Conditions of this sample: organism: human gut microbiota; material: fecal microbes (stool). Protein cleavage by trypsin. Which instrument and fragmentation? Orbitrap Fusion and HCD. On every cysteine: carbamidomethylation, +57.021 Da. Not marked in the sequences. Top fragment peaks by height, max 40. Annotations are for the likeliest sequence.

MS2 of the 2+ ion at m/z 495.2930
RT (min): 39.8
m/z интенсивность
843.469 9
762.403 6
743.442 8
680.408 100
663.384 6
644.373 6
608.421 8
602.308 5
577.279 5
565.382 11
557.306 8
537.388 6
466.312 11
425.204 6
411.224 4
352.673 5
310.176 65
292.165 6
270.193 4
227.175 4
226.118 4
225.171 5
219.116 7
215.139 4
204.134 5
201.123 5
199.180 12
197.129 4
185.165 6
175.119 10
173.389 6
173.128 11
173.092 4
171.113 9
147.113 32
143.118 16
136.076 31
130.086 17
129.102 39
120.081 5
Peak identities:
| m/z | ion |
|---|---|
| 129.102 | y1-H2O |
| 130.086 | y1-NH3 |
| 136.076 | immonium Y |
| 147.113 | y1 |
| 197.129 | PV internal |
| 270.193 | b2 |
| 292.165 | y2-H2O |
| 310.176 | y2 |
| 411.224 | PVVD internal |
| 425.204 | y3 |
| 466.312 | b4 |
| 537.388 | a5 |
| 565.382 | b5 |
| 663.384 | b6-NH3 |
| 680.408 | b6 |
| 843.469 | b7 |
Proposed sequence: RLPVVDYK, firm
Formula: C46H76N12O12 | Calculated mass: 988.5706 Da | Error: +0.9 ppm | Backbone bonds with an ion: 5 of 7 | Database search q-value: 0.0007 | Observed mass: 988.571 Da | Cleavage: one end was not made by the enzyme | Order taken from the database: R1-L2, P3-V4